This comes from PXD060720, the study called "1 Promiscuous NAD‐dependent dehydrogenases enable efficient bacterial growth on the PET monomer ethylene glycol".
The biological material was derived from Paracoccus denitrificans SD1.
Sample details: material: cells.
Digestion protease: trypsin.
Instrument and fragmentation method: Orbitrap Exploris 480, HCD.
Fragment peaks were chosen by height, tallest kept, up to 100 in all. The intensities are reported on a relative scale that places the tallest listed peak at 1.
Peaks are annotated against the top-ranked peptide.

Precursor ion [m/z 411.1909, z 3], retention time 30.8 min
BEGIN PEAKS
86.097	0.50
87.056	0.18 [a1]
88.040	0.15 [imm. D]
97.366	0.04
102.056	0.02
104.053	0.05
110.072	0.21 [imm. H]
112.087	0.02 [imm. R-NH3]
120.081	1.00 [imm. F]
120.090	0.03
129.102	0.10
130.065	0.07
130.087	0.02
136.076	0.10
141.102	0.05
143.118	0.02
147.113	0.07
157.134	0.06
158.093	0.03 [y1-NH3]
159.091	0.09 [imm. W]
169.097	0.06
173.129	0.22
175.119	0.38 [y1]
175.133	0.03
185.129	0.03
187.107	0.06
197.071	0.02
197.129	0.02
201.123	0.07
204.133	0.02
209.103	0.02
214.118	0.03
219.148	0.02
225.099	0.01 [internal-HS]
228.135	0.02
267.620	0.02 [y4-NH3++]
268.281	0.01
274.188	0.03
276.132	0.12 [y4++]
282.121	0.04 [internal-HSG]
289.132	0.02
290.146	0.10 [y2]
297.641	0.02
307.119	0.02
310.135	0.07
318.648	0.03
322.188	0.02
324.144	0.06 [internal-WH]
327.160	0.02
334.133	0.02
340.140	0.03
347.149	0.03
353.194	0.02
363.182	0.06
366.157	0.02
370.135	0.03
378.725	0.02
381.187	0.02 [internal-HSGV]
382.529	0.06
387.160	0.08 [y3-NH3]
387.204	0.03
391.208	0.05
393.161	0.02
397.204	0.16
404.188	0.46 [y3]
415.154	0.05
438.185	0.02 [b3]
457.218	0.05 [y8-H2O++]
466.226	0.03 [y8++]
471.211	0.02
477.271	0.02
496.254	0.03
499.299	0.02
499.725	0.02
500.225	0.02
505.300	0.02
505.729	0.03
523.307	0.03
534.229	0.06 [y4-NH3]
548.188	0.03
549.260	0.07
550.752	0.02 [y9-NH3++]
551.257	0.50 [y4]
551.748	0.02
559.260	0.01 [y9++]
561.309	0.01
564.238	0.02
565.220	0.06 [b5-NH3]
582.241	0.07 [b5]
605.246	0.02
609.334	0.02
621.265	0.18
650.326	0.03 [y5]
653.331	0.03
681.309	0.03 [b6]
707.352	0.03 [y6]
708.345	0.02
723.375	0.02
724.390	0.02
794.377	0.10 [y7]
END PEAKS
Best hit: NWHSGVFNDR (99%)
Formula: C54H74N18O16
Error: -1.7 ppm
Explained intensity: 55%
Bonds covered: 9 of 9
Protein: DNA (cytosine-5-)-methyltransferase (Pden_2061, A1B3Q9)
Organism: Paracoccus denitrificans
Order not shown by the fragments: none